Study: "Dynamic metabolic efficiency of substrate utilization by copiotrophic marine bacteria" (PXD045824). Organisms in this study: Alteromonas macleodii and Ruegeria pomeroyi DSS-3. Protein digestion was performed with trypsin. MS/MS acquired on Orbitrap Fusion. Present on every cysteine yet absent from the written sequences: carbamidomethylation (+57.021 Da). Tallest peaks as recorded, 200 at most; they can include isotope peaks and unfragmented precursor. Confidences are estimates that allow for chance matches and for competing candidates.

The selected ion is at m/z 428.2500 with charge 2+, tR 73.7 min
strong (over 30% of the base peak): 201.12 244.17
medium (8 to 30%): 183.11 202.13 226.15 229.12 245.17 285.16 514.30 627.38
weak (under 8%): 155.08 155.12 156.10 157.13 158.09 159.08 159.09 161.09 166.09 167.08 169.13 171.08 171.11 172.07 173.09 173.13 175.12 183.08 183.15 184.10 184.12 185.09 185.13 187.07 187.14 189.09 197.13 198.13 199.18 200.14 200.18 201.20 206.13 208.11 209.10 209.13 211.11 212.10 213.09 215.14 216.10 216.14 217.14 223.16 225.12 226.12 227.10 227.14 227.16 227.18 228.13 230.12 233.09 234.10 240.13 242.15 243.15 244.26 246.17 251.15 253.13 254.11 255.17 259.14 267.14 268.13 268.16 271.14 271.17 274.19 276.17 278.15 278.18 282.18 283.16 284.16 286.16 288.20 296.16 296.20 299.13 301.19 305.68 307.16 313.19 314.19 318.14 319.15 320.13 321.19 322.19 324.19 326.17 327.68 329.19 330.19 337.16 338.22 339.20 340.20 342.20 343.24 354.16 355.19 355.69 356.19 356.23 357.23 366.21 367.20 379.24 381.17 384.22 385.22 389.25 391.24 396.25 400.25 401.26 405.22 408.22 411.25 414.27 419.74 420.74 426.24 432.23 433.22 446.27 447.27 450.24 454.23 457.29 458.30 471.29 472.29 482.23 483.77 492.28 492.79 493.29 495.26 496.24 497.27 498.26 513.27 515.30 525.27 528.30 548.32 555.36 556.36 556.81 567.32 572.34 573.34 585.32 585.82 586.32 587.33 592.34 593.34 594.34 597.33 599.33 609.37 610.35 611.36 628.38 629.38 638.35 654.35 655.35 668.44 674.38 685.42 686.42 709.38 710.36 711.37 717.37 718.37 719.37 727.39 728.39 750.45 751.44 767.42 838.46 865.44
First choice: DLLNGVPK 99%
Error: -0.8 ppm
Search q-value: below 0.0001
Protein: Cell shape-determining protein MreB (mreB, Q5LWC2)
Protein's organism: Ruegeria pomeroyi
Peaks accounted for: [(169.13, "int. VP-CO"), (172.07, "int. NG"), (197.13, "int. VP"), (198.13, "int. VP 13C"), (199.18, "int. LL-CO"), (200.14, "int. LN-CO"), (200.18, "int. LL-CO 13C"), (201.12, "a2"), (202.13, "a2 13C"), (211.11, "b2-H2O"), (226.15, "y2-H2O"), (227.14, "y2-NH3"), (227.16, "y2-H2O 13C"), (227.18, "int. LL"), (228.13, "int. LN"), (229.12, "b2"), (230.12, "b2 13C"), (244.17, "y2"), (245.17, "y2 13C"), (246.17, "y2 13C2"), (271.14, "int. NGV"), (285.16, "int. LNG"), (286.16, "int. LNG 13C"), (305.68, "y6-NH3++"), (314.19, "y6++"), (324.19, "b3-H2O"), (342.20, "b3"), (343.24, "y3"), (384.22, "int. LNGV"), (385.22, "int. LNGV 13C"), (400.25, "y4"), (401.26, "y4 13C"), (419.74, "parent-NH3++"), (495.26, "b5-H2O"), (496.24, "b5-NH3"), (497.27, "y5-NH3"), (513.27, "b5"), (514.30, "y5"), (515.30, "y5 13C"), (610.35, "y6-NH3"), (611.36, "y6-NH3 13C"), (627.38, "y6"), (628.38, "y6 13C"), (629.38, "y6 13C2"), (709.38, "b7")]